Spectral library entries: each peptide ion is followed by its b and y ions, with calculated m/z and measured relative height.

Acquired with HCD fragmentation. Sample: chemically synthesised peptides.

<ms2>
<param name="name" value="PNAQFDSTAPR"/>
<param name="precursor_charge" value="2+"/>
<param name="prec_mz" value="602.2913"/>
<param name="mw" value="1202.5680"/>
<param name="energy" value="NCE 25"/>
<peak_mz>175.119 212.103 272.172 283.140 343.209 411.199 444.257 461.225 531.289 553.765 558.267 646.315 673.294 793.384 921.442 932.411 992.480 1106.522</peak_mz>
<I>0.02 0.76 0.27 0.41 0.13 0.31 0.12 0.02 0.37 0.03 0.11 0.50 0.16 1.00 0.59 0.06 0.99 0.41</I>
<ann>"y_1" "b_2" "y_2" "b_3" "y_3" "b_4" "y_4" "y_8++" "y_5" "y_10++" "b_5" "y_6" "b_6" "y_7" "y_8" "b_9" "y_9" "y_10"</ann>
</ms2>

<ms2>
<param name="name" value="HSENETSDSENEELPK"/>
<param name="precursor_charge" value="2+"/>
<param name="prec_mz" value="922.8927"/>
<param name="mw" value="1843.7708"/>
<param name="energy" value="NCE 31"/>
<peak_mz>147.113 225.098 244.166 354.141 357.250 468.184 486.292 597.226 615.335 615.729 680.250 698.274 729.378 744.771 785.306 858.420 900.333 945.452 987.365 1060.479 1116.408 1147.511 1230.451 1248.559 1359.493 1377.602 1488.536 1491.645 1601.620 1620.687 1707.719</peak_mz>
<I>0.07 0.31 1.00 0.07 0.14 0.06 0.07 0.15 0.03 0.01 0.19 0.08 0.05 0.02 0.05 0.04 0.17 0.14 0.06 0.05 0.11 0.11 0.06 0.13 0.07 0.04 0.15 0.05 0.16 0.05 0.03</I>
<ann>"y_1" "b_2" "y_2" "b_3" "y_3" "b_4" "y_4" "b_5" "y_5" "b_11++" "b_12++" "b_6" "y_6" "b_13++" "b_7" "y_7" "b_8" "y_8" "b_9" "y_9" "b_10" "y_10" "b_11" "y_11" "b_12" "y_12" "b_13" "y_13" "b_14" "y_14" "y_15"</ann>
</ms2>

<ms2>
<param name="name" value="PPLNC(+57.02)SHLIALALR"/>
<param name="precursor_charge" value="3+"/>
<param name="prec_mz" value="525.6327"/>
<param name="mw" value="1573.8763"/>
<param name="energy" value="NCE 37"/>
<peak_mz>175.119 288.203 359.240 403.684 422.240 453.798 460.226 472.324 516.768 543.361 552.287 577.329 582.270 634.351 656.445 669.302 690.893 739.419 769.529 806.361 906.588 919.445 993.620 1153.651 1267.694</peak_mz>
<I>0.36 0.03 0.18 0.53 0.03 0.03 0.13 0.26 0.06 0.87 0.03 0.06 0.07 0.18 1.00 0.19 0.15 0.19 0.44 0.38 0.16 0.03 0.15 0.07 0.08</I>
<ann>"y_1" "y_2" "y_3" "b_7++" "b_4" "y_8++" "b_8++" "y_4" "b_9++" "y_5" "b_10++" "y_10++" "b_5" "y_11++" "y_6" "b_6" "y_12++" "y_13++" "y_7" "b_7" "y_8" "b_8" "y_9" "y_10" "y_11"</ann>
</ms2>

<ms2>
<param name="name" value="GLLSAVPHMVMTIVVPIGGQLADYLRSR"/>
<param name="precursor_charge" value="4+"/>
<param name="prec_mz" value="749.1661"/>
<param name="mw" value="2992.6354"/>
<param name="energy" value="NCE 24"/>
<peak_mz>171.113 175.119 284.197 347.703 371.229 453.747 482.600 503.281 515.623 541.334 568.801 586.340 589.817 618.328 619.325 620.023 674.870 675.867 694.399 723.397 725.401 740.406 772.931 774.936 775.446 786.092 818.443 822.465 823.462 879.007 880.004 906.487 908.515 929.531 995.051 1005.555 1136.595 1178.628 1178.635 1237.643 1350.727 1449.796 1548.864</peak_mz>
<I>0.01 0.01 0.02 0.01 0.01 0.01 0.21 0.02 0.07 0.02 0.02 0.01 0.01 0.04 0.09 0.01 0.02 0.11 0.01 1.00 0.20 0.02 0.19 0.06 0.06 0.04 0.05 0.21 0.07 0.04 0.01 0.01 0.01 0.03 0.02 0.01 0.01 0.01 0.01 0.02 0.02 0.02 0.01</I>
<ann>"b_2" "y_1" "b_3" "y_5++" "b_4" "b_9++" "y_13+++" "b_10++" "y_14+++" "b_6" "b_11++" "y_16+++" "y_10++" "y_11++" "b_12++" "y_17+++" "y_12++" "b_13++" "y_5" "y_13++" "b_14++" "y_20+++" "y_14++" "b_15++" "b_8" "y_21+++" "y_22+++" "y_15++" "b_16++" "y_16++" "b_17++" "b_9" "b_18++" "y_17++" "y_18++" "b_10" "b_11" "y_10" "y_21++" "b_12" "b_13" "b_14" "b_15"</ann>
</ms2>

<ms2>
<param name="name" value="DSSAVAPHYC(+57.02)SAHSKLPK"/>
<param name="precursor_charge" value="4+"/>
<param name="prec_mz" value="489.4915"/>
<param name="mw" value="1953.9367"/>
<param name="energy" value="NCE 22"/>
<peak_mz>147.113 203.066 244.166 290.098 355.221 361.135 443.224 460.204 475.575 499.254 514.271 532.277 555.956 572.377 584.966 595.803 613.977 664.332 712.859 748.377 797.912 833.430</peak_mz>
<I>0.01 0.23 0.01 0.02 0.01 0.02 0.03 0.02 0.19 0.27 0.01 0.48 0.44 0.01 1.00 0.02 0.05 0.02 0.17 0.08 0.07 0.01</I>
<ann>"y_1" "b_2" "y_2" "b_3" "y_6++" "b_4" "y_11+++" "b_5" "y_12+++" "y_13+++" "y_9++" "y_14+++" "y_15+++" "y_5" "y_16+++" "y_10++" "y_17+++" "y_11++" "y_12++" "y_13++" "y_14++" "y_15++"</ann>
</ms2>

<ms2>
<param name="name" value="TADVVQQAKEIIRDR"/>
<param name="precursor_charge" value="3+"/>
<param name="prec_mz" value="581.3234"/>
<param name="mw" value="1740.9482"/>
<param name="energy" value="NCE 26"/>
<peak_mz>173.092 175.119 288.119 290.146 336.711 387.187 401.233 465.280 486.256 500.799 564.828 614.314 628.857 678.391 727.926 742.373 784.426 785.439 813.410 820.958 1070.548</peak_mz>
<I>0.21 0.06 0.21 0.01 0.02 0.10 0.01 0.01 0.03 0.03 0.09 0.01 0.32 0.54 0.22 0.01 0.05 1.00 0.01 0.10 0.01</I>
<ann>"b_2" "y_1" "b_3" "y_2" "y_5++" "b_4" "y_6++" "y_7++" "b_5" "y_8++" "y_9++" "b_6" "y_10++" "y_11++" "y_12++" "b_7" "b_14++" "y_13++" "b_8" "y_14++" "b_10"</ann>
</ms2>